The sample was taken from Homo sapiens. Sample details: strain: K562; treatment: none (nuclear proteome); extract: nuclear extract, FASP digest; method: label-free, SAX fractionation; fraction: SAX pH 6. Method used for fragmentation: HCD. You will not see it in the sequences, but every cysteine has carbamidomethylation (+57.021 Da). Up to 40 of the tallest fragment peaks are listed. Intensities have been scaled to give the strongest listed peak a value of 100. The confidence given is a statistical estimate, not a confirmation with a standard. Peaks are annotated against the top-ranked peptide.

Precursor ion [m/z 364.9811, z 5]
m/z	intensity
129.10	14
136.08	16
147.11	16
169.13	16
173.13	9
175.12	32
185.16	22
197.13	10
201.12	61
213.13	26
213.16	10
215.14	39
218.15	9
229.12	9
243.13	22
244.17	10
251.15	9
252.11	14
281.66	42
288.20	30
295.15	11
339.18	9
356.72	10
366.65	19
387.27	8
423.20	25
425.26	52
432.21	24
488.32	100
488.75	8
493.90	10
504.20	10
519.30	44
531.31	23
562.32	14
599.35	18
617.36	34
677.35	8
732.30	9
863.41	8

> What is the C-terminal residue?
Residue: arginine (R).

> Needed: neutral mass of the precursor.
1819.869 Da, calculated as (m/z − 1.00728) × 5.

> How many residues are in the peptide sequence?
15 residues.

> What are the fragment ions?
m/z 175.12: y1
m/z 288.20: y2
m/z 425.26: y3
m/z 213.13: y3^2
m/z 562.32: y4
m/z 281.66: y4^2
m/z 677.35: y5
m/z 339.18: y5^2
m/z 863.41: y7
m/z 432.21: y7^2
m/z 488.75: y8^2
m/z 493.90: y12^3
m/z 229.12: b2
m/z 423.20: b7^2
m/z 201.12: a2
m/z 251.15: internal-LH
m/z 252.11: internal-HN
m/z 504.20: internal-HNHD

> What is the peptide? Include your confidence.
IDLHNHDLGEN[Deamidated]HHLR [very high, 99%]

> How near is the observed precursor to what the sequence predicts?
Error -1.2 ppm vs. calculated m/z 364.9816.

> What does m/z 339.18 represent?
m/z 339.18 is assigned as y5^2, that is, the last 5 residues (NHHLR), charge 2+.